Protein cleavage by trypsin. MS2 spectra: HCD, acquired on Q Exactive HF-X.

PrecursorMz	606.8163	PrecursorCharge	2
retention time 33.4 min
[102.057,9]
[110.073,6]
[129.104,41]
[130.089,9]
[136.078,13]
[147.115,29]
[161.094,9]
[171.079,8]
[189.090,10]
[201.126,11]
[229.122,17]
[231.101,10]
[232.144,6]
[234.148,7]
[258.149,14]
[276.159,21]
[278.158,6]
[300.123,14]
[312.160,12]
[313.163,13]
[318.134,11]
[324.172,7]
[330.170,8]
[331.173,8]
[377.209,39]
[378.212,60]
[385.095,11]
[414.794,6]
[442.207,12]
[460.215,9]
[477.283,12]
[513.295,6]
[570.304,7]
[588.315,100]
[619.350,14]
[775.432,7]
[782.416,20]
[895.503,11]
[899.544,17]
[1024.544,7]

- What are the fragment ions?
  y1 at 147.115, y2 at 234.148, y6 at 619.350, y7 at 782.416, y8 at 895.503, y9 at 1024.544, b2 at 189.090, b3 at 318.134, y1-H2O at 129.104, y1-NH3 at 130.089, y5-NH3(2+) at 258.149, b2-H2O at 171.079, b3-H2O at 300.123, a2 at 161.094, int. SEL-H2O at 312.160, int. SEL at 330.170, immonium E at 102.057, immonium Y at 136.078

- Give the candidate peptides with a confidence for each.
  1. TSELYSQAVSK, very strong, 99%

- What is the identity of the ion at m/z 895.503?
  You are looking at y8 at m/z 895.503, which corresponds to the last 8 residues (LYSQAVSK), charge 1+.